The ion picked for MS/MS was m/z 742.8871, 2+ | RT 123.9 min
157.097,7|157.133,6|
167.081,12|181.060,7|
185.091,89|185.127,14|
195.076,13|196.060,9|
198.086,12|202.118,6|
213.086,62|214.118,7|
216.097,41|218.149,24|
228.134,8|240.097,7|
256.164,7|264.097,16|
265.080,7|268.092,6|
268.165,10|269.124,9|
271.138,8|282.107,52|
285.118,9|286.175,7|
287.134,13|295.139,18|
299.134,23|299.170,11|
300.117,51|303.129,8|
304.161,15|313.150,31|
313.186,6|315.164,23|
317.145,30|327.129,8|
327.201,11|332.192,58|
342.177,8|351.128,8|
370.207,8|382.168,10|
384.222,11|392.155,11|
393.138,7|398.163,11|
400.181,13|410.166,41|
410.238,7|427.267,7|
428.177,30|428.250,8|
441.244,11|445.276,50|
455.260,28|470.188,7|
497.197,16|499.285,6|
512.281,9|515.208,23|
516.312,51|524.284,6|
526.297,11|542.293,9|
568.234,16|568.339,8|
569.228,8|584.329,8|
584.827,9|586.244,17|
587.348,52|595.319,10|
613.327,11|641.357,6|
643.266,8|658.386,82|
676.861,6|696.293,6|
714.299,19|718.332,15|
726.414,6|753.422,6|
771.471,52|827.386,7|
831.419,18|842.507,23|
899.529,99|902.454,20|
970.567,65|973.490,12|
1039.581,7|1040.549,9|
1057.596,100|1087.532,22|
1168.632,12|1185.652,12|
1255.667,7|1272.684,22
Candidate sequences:
  DPSQSAGAIAAALNAK, probability 0.99
Modified residues: none
Calculated monoisotopic mass: 1483.7631 Da
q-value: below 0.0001
From protein: Efflux pump membrane transporter (mexF, Q9I0Y8)
Residues: 648-663
Taxon: Pseudomonas aeruginosa
Observed mass: 1483.760 Da
Stretches of unproven order: D1-P2, A15-K16
Assignments: int(AI-CO) (157.133), a2 (185.091), int(AI) (185.127), b2-H2O (195.076), int(SQ-H2O) (198.086), b2 (213.086), int(AAA) (214.118), int(SQ) (216.097), y2 (218.149), int(LN) (228.134), int(AIA) (256.164), int(QSA-H2O) (269.124), b3-H2O (282.107), int(SQS-H2O) (285.118), int(QSA) (287.134), int(PSQ-H2O) (295.139), int(ALN) (299.170), b3 (300.117), int(SQS) (303.129), int(PSQ) (313.150), int(AGAI) (313.186), y3-NH3 (315.164), int(AIAA) (327.201), y3 (332.192), int(AALN) (370.207), a4 (400.181), b4-H2O (410.166), y4-H2O (427.267), b4 (428.177), y4-NH3 (428.250), y4 (445.276), b5-H2O (497.197), y5-NH3 (499.285), b5 (515.208), y5 (516.312), b6-H2O (568.234), y13-H2O++ (584.329), y13-H2O++ iso1 (584.827), b6 (586.244), y6 (587.348), y7-NH3 (641.357), b7 (643.266), y7 (658.386), y15-NH3++ (676.861), b8-H2O (696.293), b8 (714.299), y8 (771.471), b9 (827.386), y9 (842.507), y10 (899.529), y11 (970.567), y12-H2O (1039.581), y12 (1057.596), y13-NH3 (1168.632), y13 (1185.652), y14-NH3 (1255.667), y14 (1272.684)

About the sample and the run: Species sampled: Pseudomonas aeruginosa PAO1. Sample details: material: cells; medium: M9 minimal medium; time: 16 h (mid-log phase). Proteolysis was carried out with trypsin. MS instrument: Q Exactive.